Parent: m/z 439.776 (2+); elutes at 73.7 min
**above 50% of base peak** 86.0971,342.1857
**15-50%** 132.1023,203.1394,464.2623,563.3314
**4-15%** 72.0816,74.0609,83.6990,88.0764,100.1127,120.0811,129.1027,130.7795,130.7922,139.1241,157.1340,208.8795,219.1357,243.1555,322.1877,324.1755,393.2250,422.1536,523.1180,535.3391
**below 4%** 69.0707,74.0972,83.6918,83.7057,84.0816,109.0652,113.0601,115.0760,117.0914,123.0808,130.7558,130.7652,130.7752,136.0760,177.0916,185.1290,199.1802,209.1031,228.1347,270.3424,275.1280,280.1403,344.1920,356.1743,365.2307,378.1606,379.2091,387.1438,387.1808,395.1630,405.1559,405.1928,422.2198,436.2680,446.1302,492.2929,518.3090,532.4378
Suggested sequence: ALHAAVIAI (0.99)
Modifications: none
Molecular formula: C41H71N11O10
Theoretical neutral mass: 877.5385 Da
Intensity explained: 55%
Ions assigned: 132.1023: y1; 203.1394: y2; 185.1290: b2; 322.1877: b3; 393.2250: b4; 464.2623: b5; 563.3314: b6; 157.1340: a2; 365.2307: a4; 436.2680: a5; 535.3391: a6; 209.1031: int. HA; 280.1403: int. HAA; 379.2091: int. HAAV; 72.0816: V immonium; 86.0971: L/I immonium

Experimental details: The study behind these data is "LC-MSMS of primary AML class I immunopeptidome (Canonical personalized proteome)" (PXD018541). Material from Homo sapiens was analysed. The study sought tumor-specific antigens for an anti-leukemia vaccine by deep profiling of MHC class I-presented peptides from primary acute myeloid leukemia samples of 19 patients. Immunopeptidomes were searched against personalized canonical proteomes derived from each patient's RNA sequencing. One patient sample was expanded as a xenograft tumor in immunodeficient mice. Conditions of this sample: material: leukemic blasts; clinical group: acute myeloid leukemia; extract: MHC class I peptides. Measurement was carried out with no protease digestion. The data come from Q Exactive HF.